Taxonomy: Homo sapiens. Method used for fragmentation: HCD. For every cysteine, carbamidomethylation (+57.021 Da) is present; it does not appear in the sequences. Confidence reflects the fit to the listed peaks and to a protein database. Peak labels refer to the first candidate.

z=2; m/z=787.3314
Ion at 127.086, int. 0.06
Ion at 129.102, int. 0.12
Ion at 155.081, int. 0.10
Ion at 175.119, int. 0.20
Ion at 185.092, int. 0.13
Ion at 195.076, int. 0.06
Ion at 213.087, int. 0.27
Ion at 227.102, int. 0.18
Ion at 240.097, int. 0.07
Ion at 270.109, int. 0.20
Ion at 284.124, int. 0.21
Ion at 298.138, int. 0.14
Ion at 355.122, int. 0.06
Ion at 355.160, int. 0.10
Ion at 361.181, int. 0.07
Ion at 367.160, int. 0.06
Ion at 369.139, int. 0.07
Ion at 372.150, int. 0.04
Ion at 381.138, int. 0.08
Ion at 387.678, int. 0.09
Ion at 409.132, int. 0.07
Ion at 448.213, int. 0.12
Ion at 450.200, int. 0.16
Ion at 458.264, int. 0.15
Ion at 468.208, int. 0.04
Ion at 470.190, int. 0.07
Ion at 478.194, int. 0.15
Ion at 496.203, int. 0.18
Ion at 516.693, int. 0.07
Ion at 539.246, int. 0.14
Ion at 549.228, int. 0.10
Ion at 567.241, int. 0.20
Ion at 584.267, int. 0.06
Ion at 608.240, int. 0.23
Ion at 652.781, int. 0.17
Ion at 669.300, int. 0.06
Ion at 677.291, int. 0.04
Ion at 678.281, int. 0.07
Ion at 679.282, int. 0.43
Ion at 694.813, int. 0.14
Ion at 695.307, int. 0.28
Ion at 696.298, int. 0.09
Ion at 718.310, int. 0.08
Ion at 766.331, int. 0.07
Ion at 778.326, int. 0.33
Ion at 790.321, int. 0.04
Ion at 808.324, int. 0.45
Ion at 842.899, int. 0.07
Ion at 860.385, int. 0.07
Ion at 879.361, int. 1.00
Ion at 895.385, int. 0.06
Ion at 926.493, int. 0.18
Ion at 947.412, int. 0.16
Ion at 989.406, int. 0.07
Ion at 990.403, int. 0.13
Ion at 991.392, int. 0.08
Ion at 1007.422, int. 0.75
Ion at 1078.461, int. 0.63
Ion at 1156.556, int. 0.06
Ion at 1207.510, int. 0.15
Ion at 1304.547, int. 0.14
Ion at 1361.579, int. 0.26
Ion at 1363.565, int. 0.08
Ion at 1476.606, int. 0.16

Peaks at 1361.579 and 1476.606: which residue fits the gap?
Delta = 115.027; match: aspartate (D) (residue mass 115.027).

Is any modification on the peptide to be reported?
The answer is no.

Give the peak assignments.
- 175.119: y1 +R
- 361.181: y3 +GE
- 448.213: y4 +S
- 608.240: y5 +C
- 679.282: y6 +A
- 808.324: y7 +E
- 879.361: y8 +A
- 1007.422: y9 +Q
- 1078.461: y10 +A
- 1207.510: y11 +E
- 1304.547: y12 +P
- 652.781: y12++
- 1361.579: y13 +G
- 1476.606: y14 +D
- 213.087: b2 +PD
- 270.109: b3 +G
- 367.160: b4 +P
- 496.203: b5 +E
- 567.241: b6 +A
- 695.307: b7 +Q
- 766.331: b8 +A
- 895.385: b9 +E
- 790.321: y7-H2O
- 989.406: y9-H2O
- 990.403: y9-NH3
- 195.076: b2-H2O
- 478.194: b5-H2O
- 549.228: b6-H2O
- 677.291: b7-H2O
- 678.281: b7-NH3
- 185.092: a2
- 468.208: a5
- 539.246: a6
- 778.326: precursor-H2O++
- 127.086: int GP-CO
- 155.081: int GP
- 227.102: int PE
- 284.124: int GPE
- 298.138: int PEA
- 355.160: int GPEA

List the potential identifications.
* PDGPEAQAEACSGER, 99%

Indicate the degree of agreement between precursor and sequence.
m/z calculated: 787.3310. Resulting error: +0.5 ppm.

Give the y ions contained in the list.
y1, y3, y4, y5, y6, y7, y8, y9, y10, y11, y12, y13 and y14.

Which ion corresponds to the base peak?
Peak at m/z 879.361, assigned y8: the last 8 residues (AEACSGER), charge 1+.